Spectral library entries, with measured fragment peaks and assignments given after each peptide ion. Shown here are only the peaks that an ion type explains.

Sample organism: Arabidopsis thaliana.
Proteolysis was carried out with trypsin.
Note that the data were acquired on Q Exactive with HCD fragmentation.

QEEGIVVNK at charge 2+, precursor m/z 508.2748
129.102 / 76 [y_1-H2O]
130.086 / 20 [y_1-NH3]
147.112 / 39 [y_1]
187.071 / 18 [int(EG)]
214.118 / 22 [int(VN)]
230.113 / 20 [a_2]
240.097 / 16 [b_2-H2O]
241.081 / 60 [b_2-NH3]
243.145 / 8 [y_2-H2O]
244.128 / 27 [y_2-NH3]
258.107 / 15 [b_2]
261.155 / 96 [y_2]
270.180 / 12 [int(GIV)]
313.187 / 9 [int(VVN)]
360.223 / 62 [y_3]
370.121 / 7 [b_3-NH3]
426.160 / 11 [b_4-H2O]
427.145 / 37 [b_4-NH3]
459.291 / 88 [y_4]
499.268 / 100 [prec-H2O^2]
539.245 / 27 [b_5-H2O]
572.379 / 13 [y_5]
629.396 / 47 [y_6]
638.314 / 52 [b_6-H2O]
740.425 / 15 [y_7-H2O]
741.418 / 8 [y_7-NH3]
758.439 / 33 [y_7]
851.426 / 11 [b_8-H2O]
852.405 / 9 [b_8-NH3]
Match confidence: 99%

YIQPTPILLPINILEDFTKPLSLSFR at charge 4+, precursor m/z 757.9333
120.081 / 34 [immonium F]
136.075 / 17 [immonium Y]
175.119 / 12 [y_1]
183.149 / 44 [int(PI-CO)]
200.139 / 14 [int(IN-CO)]
211.143 / 29 [int(PI)]
228.133 / 15 [int(IN)]
242.149 / 8 [int(IQ)]
249.159 / 24 [a_2]
277.155 / 13 [b_2]
324.226 / 15 [int(PIL)]
325.186 / 37 [int(PIN)]
405.212 / 14 [b_3]
409.241 / 14 [int(PTPI)]
438.270 / 20 [int(LPIN)]
551.352 / 9 [int(PINIL)]
609.333 / 9 [y_5]
635.409 / 8 [int(PTPILL)]
664.036 / 20 [y_17^3]
720.379 / 11 [y_12^2]
776.922 / 23 [y_13^2]
795.431 / 11 [b_7-H2O]
813.448 / 36 [b_7]
819.471 / 65 [y_7]
833.462 / 9 [y_14^2]
833.961 / 10 [y_14^2 M+1]
890.483 / 49 [y_15^2]
926.532 / 39 [b_8]
947.027 / 12 [y_16^2]
987.033 / 9 [y_17-NH3^2]
995.552 / 100 [y_17^2]
1039.624 / 11 [b_9]
1048.614 / 12 [y_9]
1195.673 / 10 [y_10]
1310.716 / 13 [y_11]
1439.748 / 15 [y_12]
1552.822 / 13 [y_13]
Match confidence: 99%

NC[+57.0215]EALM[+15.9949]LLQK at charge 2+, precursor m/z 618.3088
129.102 / 100 [y_1-H2O]
130.086 / 33 [y_1-NH3]
133.043 / 45 [immonium C(cam)]
147.112 / 63 [y_1]
247.085 / 25 [a_2]
257.160 / 24 [y_2-H2O]
258.053 / 24 [b_2-NH3]
258.144 / 37 [y_2-NH3]
275.080 / 100 [b_2]
275.170 / 36 [y_2]
388.255 / 33 [y_3]
404.122 / 43 [b_3]
501.340 / 34 [y_4]
648.375 / 57 [y_5]
761.459 / 58 [y_6]
832.494 / 82 [y_7]
961.537 / 60 [y_8]
Match confidence: 99%

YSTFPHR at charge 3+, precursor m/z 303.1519
120.081 / 51 [immonium F]
136.075 / 100 [immonium Y]
156.592 / 3 [y_2^2]
158.093 / 1 [y_1-NH3]
161.092 / 9 [int(ST-CO)]
171.076 / 5 [int(ST-H2O)]
175.119 / 22 [y_1]
189.087 / 10 [int(ST)]
205.118 / 15 [y_3^2]
221.128 / 16 [int(TF-CO)]
223.108 / 4 [a_2]
235.119 / 4 [int(PH)]
249.124 / 2 [int(TF)]
278.652 / 11 [y_4^2]
295.151 / 2 [y_2-NH3]
312.177 / 10 [y_2]
372.689 / 1 [y_6^2]
391.221 / 2 [y_3-H2O]
392.205 / 3 [y_3-NH3]
409.229 / 71 [y_3]
556.298 / 20 [y_4]
657.345 / 2 [y_5]
Match confidence: 99%

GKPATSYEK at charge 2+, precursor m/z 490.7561
129.102 / 100 [y_1-H2O]
130.087 / 2 [y_1-NH3]
147.113 / 4 [y_1]
168.114 / 2 [b_2-H2O]
169.097 / 13 [b_2-NH3]
186.124 / 34 [b_2]
258.145 / 1 [y_2-H2O]
270.144 / 3 [int(PAT)]
276.157 / 1 [y_2]
357.177 / 3 [int(PATS)]
389.191 / 3 [y_7-H2O^2]
398.198 / 46 [y_7^2]
439.218 / 3 [y_3]
526.253 / 4 [y_4]
627.298 / 15 [y_5]
649.283 / 5 [int(PATSYE)]
698.335 / 12 [y_6]
777.371 / 4 [y_7-H2O]
795.388 / 91 [y_7]
Match confidence: 99%